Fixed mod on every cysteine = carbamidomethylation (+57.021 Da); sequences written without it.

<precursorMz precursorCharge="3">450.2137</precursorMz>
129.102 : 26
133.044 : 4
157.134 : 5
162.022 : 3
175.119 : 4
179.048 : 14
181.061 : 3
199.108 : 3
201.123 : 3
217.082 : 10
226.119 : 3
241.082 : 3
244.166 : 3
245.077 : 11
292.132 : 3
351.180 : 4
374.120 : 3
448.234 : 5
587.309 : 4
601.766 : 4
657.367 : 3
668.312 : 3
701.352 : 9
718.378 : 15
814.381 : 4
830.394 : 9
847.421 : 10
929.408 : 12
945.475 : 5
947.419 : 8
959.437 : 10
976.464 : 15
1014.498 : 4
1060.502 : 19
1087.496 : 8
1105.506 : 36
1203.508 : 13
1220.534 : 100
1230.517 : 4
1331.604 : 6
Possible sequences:
1) KDEEENRRIC [very high, 99%]
Modifications: only the fixed ones | Formula: C52H89N19O21S | Error: -0.6 ppm | Share of listed intensity explained: 71% | Bond coverage: 8 of 9 | Species: Caenorhabditis elegans | Neutral mass: 1347.619 Da | Termini: one end was not made by the enzyme | Order taken from the database: N6-R7
Peak identities:
- 1220.53: y9
- 1105.51: y8
- 976.46: y7
- 718.38: y5
- 179.05: y1
- 1203.51: y9-NH3
- 245.08: internal DE
- 959.44: y7-NH3
- 847.42: y6
- 217.08: internal DE-CO
- 830.39: y6-NH3
- 701.35: y5-NH3
- 1087.50: y8-H2O
- 448.23: y3
- 601.77: y9-H2O 2+
- 587.31: y4-NH3
- 133.04: imm C(cam)
- 351.18: y5-NH3 2+
- 374.12: internal DEE
- 292.13: y2
- 226.12: b2-H2O

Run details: The sample was sourced from Caenorhabditis elegans. Sample details: strain: syp-4::ha(ie29); gfp::cosa-1(meIs8); genotype: HA-tagged SYP-4, GFP-tagged COSA-1; material: meiotic nuclei from germline; time: young adult (48 hours after L1); medium: peptone-enriched nematode growth medium with E. coli OP50; treatment: bait: anti-HA antibody (SYP-4::HA); extract: anti-HA immunoprecipitation, in-gel digestion. Digestion enzyme: chymotrypsin.